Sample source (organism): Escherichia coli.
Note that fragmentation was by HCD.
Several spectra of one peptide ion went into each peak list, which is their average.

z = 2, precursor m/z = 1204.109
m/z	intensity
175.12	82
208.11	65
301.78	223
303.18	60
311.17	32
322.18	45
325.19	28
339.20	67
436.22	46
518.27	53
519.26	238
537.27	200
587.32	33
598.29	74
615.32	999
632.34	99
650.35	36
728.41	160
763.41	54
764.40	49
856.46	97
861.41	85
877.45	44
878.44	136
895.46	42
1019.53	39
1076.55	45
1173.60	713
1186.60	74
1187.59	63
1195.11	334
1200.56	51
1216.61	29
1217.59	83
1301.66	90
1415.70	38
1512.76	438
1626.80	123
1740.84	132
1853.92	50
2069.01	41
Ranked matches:
#1 QPINTLNNPNQPGYQIPSQQR	0.99
Modified residues: none | Calculated mass: 2406.2040 Da | Explained intensity: 83% | Residues the ladder does not order: Q1-I3, N4-T5, S18-Q19
What each peak is: y1+ = 175.12, y2+ = 303.18, y4+ = 518.27, y5+ = 615.32, y6+ = 728.41, y7+ = 856.46, y8+ = 1019.53, y9+ = 1076.55, y10+ = 1173.60, y11+ = 1301.66, y12+ = 1415.70, y13+ = 1512.76, y14+ = 1626.80, y15+ = 1740.84, y16+ = 1853.92, y18+ = 2069.01, b3+ = 339.20, b8+ = 895.46, y5-NH3+ = 598.29, b2-H2O+ = 208.11, b3-NH3+ = 322.18, b4-NH3+ = 436.22, b5-NH3+ = 537.27, b6-NH3+ = 650.35, b7-H2O+ = 763.41, b7-NH3+ = 764.40, b8-H2O+ = 877.45, b8-NH3+ = 878.44, b11-H2O+ = 1216.61, b11-NH3+ = 1217.59, precursor-H2O++ = 1195.11, internal PIN = 325.19